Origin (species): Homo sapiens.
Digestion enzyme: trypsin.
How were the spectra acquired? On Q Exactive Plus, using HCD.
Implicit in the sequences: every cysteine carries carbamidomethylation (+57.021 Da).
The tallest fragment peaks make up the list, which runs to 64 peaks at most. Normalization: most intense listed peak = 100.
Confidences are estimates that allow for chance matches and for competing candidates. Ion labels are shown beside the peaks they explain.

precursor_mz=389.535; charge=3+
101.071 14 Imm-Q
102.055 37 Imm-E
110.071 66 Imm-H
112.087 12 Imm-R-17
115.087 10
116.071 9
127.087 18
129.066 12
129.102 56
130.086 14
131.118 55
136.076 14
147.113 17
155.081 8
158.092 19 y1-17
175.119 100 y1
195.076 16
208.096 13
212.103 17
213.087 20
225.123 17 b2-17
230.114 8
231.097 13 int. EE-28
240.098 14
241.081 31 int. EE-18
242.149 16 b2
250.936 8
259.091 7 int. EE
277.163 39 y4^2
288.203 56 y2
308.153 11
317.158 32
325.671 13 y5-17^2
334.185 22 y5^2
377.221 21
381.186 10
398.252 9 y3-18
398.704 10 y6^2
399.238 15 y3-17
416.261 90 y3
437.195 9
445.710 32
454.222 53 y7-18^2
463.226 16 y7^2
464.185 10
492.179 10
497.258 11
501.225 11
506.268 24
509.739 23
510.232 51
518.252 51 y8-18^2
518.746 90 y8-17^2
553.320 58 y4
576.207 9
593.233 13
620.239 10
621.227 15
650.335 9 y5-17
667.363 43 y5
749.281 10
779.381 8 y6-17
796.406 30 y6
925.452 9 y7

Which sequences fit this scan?
LQEENHQLR - high

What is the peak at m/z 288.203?
It is y2 at m/z 288.203: the last 2 residues (LR), charge 1+.

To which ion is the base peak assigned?
Ion y1 is the peak at m/z 175.119: the last residue (R), charge 1+.